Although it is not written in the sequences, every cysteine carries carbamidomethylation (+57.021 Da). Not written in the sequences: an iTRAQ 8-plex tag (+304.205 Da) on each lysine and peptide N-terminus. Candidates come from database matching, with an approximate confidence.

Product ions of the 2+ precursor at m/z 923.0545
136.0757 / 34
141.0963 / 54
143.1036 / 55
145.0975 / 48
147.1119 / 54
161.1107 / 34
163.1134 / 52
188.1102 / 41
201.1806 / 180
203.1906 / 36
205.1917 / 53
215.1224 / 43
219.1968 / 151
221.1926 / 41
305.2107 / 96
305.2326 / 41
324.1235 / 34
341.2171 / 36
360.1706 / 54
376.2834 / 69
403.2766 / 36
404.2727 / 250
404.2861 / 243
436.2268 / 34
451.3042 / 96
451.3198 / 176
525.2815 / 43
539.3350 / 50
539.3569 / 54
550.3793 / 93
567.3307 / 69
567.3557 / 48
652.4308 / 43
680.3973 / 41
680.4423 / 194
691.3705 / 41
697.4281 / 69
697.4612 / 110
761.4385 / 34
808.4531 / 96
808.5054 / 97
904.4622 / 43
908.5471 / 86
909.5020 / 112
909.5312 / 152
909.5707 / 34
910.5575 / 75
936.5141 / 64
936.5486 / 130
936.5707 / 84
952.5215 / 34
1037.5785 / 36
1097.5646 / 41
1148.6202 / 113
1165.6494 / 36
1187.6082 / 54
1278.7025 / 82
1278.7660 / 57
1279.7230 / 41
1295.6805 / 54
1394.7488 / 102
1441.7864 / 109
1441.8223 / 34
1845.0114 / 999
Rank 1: VYLQQPDFVK
Estimated confidence: 99%
Elemental formula: C73[13C]14H137N19[15N]2O22 | Calculated mass: 1844.0657 Da | Share of listed intensity explained: 31% | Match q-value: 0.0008 | Precursor neutral mass: 1844.094 Da | Residues whose order the peaks leave open: P6-D7
Peak annotations:
| m/z | ion |
|---|---|
| 404.2861 | b1 |
| 451.3198 | y1 |
| 909.5312 | y5 |
| 936.5486 | b5 |
| 1148.6202 | b7 |
| 697.4612 | y3 |
| 1441.7864 | y9 |
| 1394.7488 | b9 |
| 305.2107 | intact tag |
| 550.3793 | y2 |
| 908.5471 | a5 |
| 376.2834 | a1 |
| 539.3569 | a2 |
| 1295.6805 | b8 |
| 567.3557 | b2 |
| 652.4308 | a3 |
| 1037.5785 | y6 |
| 1165.6494 | y7 |
| 136.0757 | immonium Y |

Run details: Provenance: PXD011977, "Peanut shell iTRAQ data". The sample was taken from Arachis hypogaea. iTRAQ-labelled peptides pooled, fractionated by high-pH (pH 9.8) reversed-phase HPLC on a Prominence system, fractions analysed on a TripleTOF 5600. The sample: run type: fraction series; material: shell; extract: high-pH reversed-phase peptide fraction; itraq channels: mixed treatment conditions. Enzyme used for proteolysis: trypsin. Measured on TripleTOF 5600.